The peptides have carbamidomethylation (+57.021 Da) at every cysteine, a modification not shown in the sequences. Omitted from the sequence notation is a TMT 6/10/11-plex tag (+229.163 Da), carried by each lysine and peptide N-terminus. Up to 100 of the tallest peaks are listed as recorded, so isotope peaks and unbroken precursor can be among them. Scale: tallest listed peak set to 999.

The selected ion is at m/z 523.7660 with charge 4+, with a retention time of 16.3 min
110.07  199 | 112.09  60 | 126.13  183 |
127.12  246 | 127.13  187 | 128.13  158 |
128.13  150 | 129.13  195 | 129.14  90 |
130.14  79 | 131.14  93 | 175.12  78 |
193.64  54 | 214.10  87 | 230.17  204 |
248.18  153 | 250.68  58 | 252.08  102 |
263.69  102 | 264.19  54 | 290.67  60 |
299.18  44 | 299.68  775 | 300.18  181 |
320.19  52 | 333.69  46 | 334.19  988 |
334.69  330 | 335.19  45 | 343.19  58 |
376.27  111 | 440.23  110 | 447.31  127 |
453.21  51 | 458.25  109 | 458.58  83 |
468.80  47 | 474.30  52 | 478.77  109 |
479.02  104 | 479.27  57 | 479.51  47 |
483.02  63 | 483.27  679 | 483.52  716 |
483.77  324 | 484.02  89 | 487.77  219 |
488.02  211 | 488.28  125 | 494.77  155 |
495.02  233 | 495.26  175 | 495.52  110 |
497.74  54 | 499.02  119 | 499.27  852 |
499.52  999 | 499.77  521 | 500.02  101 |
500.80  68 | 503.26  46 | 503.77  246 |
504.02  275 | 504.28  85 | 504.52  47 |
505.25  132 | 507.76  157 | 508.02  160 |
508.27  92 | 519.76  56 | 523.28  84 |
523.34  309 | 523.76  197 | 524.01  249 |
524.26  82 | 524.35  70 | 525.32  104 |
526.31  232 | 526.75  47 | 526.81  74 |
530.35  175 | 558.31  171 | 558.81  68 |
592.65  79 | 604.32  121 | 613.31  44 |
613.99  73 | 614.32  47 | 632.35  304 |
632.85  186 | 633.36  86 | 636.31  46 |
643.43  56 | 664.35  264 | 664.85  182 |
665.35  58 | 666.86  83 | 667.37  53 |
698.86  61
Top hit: RPDS[+79.9663]PDDRHIM[+15.9949]AK, secure
Elemental formula: C79[13C]8H145N24[15N]2O29PS
Precursor mass error: +0.5 ppm
Backbone bonds with an ion: 7 of 12
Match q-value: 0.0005
Species: Danio rerio
Measured neutral mass: 2091.035 Da
Residues whose order the peaks leave open: P2-D3, P5-D6, R8-M11
Assigned peaks:
precursor-H3PO4^4+ iso1: 499.52
b(4)-H3PO4^2+: 334.19
precursor-H3PO4^4+: 499.27
b(3)^2+: 299.68
precursor-H3PO4^4+ iso2: 499.77
b(4)-H3PO4^2+ iso1: 334.69
y(9)-CH4SO^2+: 632.35
y(9)^2+: 664.35
precursor^4+ iso1: 524.01
reporter: 127.12
y(7)-CH4SO^2+: 526.31
whole tag: 230.17
immonium H: 110.07
precursor^4+: 523.76
reporter: 129.13
reporter: 127.13
y(9)-CH4SO^2+ iso1: 632.85
reporter: 126.13
y(9)^2+ iso1: 664.85
b(3)^2+ iso1: 300.18
y(3)-CH4SO: 530.35
y(7)^2+: 558.31
precursor-CH4SO^4+ iso1: 508.02
reporter: 128.13
precursor-CH4SO^4+: 507.76
reporter: 128.13
y(2): 447.31
y(1): 376.27
b(6)-H3PO4^2+: 440.23
precursor-H3PO4^4+ iso3: 500.02
reporter: 131.14
precursor-CH4SO^4+ iso2: 508.27
reporter: 129.14
y(9)-CH4SO^2+ iso2: 633.36
reporter: 130.14
y(7)-CH4SO^2+ iso1: 526.81
y(7)^2+ iso1: 558.81
y(6)^2+: 500.80
y(10)-H3PO4^2+: 698.86
immonium R-NH3: 112.09
b(3)-H2O^2+: 290.67
y(9)^2+ iso2: 665.35
y(4)-CH4SO: 643.43
b(1)^2+: 193.64
b(7)-H3PO4^2+: 497.74
y(6)-CH4SO^2+: 468.80
b(4)-H3PO4^2+ iso2: 335.19

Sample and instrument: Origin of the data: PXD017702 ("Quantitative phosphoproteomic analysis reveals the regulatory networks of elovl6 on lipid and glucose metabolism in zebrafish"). The sample originates from Danio rerio. Sample details: material: liver; extract: IMAC phosphopeptide enrichment; tmt mix: wild type and elovl6 knockout livers. Protease used: trypsin. Measured on Q Exactive Plus (HCD).